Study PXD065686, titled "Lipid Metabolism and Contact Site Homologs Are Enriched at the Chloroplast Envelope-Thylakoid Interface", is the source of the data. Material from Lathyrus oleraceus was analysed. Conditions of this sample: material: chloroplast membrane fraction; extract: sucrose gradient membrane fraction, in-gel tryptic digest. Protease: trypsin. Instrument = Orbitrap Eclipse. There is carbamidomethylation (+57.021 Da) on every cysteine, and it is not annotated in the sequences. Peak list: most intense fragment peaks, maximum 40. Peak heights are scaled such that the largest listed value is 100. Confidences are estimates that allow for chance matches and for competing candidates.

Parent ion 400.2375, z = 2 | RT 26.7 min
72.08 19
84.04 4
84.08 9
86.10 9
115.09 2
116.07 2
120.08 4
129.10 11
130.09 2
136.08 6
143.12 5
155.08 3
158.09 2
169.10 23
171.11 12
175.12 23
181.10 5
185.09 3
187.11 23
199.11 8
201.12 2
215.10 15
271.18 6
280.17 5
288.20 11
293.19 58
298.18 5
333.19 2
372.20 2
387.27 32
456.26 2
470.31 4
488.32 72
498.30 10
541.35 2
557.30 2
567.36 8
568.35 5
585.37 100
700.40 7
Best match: VDPTVIR
ID confidence: 0.99
PTMs: none; Chemical formula: C35H62N10O11; Theoretical neutral mass: 798.4600 Da; Cleavages seen: 6 of 6; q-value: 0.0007; Organism: Pisum sativum
Explained peaks: 585.37 is y5; 488.32 is y4; 293.19 is y5++; 387.27 is y3; 187.11 is a2; 175.12 is y1; 72.08 is Imm-V; 215.10 is b2; 171.11 is int(PT-CO); 288.20 is y2; 86.10 is Imm-L/I; 567.36 is y5-H2O; 199.11 is int(PT); 700.40 is y6; 271.18 is y2-NH3; 280.17 is int(PTV-H2O); 298.18 is int(PTV); 568.35 is y5-NH3; 181.10 is int(PT-H2O); 470.31 is y4-H2O; 158.09 is y1-NH3; 201.12 is int(TV)